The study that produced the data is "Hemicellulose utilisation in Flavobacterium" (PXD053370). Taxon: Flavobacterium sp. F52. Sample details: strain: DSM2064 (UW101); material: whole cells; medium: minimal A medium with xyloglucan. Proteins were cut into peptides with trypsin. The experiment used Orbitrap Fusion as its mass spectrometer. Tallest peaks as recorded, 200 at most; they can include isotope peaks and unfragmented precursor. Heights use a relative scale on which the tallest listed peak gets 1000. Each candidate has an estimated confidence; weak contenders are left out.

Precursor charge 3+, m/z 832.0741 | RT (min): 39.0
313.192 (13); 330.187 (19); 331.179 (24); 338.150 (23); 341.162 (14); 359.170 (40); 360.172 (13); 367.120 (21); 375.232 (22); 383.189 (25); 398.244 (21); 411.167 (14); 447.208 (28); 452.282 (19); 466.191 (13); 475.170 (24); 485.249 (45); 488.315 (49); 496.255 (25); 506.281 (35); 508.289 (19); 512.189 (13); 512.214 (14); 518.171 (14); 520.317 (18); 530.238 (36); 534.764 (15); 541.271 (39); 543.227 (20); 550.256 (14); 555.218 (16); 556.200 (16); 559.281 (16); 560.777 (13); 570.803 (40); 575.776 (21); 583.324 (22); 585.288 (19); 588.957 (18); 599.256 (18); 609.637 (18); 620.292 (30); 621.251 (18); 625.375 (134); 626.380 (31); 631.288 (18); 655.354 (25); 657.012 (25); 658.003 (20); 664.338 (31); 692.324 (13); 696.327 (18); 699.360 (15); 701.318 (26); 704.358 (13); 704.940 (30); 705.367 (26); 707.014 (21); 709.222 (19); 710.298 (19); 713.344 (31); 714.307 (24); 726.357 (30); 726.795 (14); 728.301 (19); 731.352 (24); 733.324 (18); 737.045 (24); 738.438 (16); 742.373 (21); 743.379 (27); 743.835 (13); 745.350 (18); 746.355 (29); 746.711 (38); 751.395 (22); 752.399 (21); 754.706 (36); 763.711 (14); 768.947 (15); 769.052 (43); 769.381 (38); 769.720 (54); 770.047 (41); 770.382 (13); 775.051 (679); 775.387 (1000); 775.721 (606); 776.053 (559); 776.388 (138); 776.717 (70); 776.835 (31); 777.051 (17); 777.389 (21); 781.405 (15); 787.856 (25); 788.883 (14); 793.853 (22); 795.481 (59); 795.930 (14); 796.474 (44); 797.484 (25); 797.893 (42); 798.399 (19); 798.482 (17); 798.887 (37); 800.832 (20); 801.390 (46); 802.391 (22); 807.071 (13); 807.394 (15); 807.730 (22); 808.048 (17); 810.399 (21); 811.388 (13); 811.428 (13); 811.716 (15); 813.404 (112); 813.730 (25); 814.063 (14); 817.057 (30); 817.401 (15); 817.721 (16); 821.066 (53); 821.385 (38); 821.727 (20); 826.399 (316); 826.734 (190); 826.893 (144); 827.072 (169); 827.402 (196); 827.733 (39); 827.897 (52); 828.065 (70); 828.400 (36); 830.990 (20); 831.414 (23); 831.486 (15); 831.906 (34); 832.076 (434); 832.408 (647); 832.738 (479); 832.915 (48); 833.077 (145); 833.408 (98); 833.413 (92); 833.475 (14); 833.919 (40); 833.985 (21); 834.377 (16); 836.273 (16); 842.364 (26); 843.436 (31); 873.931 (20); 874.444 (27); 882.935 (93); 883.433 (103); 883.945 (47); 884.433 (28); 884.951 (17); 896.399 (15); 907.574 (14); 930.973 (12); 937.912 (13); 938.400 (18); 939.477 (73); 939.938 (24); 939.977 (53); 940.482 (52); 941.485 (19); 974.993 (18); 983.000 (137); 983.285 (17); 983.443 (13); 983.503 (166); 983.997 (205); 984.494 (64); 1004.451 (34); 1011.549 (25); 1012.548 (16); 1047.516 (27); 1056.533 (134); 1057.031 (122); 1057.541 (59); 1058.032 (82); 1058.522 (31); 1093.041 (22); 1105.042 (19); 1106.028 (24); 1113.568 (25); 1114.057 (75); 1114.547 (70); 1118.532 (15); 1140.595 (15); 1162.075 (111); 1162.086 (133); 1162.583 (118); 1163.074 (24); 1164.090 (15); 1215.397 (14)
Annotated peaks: [(375.232, "y3 +VTR"), (488.315, "y4 +L"), (625.375, "y5 +H"), (313.192, "y5²⁺"), (795.481, "y7 +GI"), (398.244, "y7²⁺"), (1011.549, "y9 +SE"), (506.281, "y9²⁺"), (1140.595, "y10 +E"), (570.803, "y10²⁺"), (797.893, "y14²⁺"), (826.399, "y15²⁺ +G"), (882.935, "y16²⁺ +I"), (939.477, "y17²⁺ +I"), (983.000, "y18²⁺ +S"), (1056.533, "y19²⁺ +F"), (1113.568, "y20²⁺ +N"), (1162.075, "y21²⁺ +P"), (775.051, "y21³⁺"), (530.238, "b5"), (843.436, "b8 +SII"), (620.292, "b12²⁺"), (788.883, "y14-H2O²⁺"), (873.931, "y16-H2O²⁺"), (930.973, "y17-NH3²⁺"), (1047.516, "y19-H2O²⁺"), (1105.042, "y20-NH3²⁺"), (512.214, "b5-H2O"), (599.256, "b6-H2O"), (575.776, "b11-H2O²⁺"), (733.324, "b14-H2O²⁺"), (776.835, "b15-H2O²⁺"), (832.076, "parent³⁺"), (359.170, "int. PNF"), (360.172, "int. PNF+i"), (626.380, "y5+i"), (775.387, "y21³⁺+i"), (775.721, "y21³⁺+2i"), (776.053, "y21³⁺+3i"), (798.399, "y14²⁺+i"), (832.408, "parent³⁺+i"), (832.738, "parent³⁺+2i"), (833.077, "parent³⁺+3i"), (883.433, "y16²⁺+i"), (939.977, "y17²⁺+i"), (940.482, "y17²⁺+2i"), (983.503, "y18²⁺+i"), (983.997, "y18²⁺+2i"), (984.494, "y18²⁺+3i"), (1012.548, "y9+i"), (1057.031, "y19²⁺+i"), (1057.541, "y19²⁺+2i"), (1162.583, "y21²⁺+i")]
Top hit: GNPNFSIIGHMADESEGIHLVTR, 99%
Mods: none | Formula: C107H168N32O35S | Theoretical neutral mass: 2493.2071 Da | Precursor mass error: -2.6 ppm | Bonds covered: 15 of 22 | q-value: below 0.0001 | Observed mass: 2493.200 Da | Residues whose order the peaks leave open: G1-N2, H10-A12, S15-E16, G17-I18, V21-R23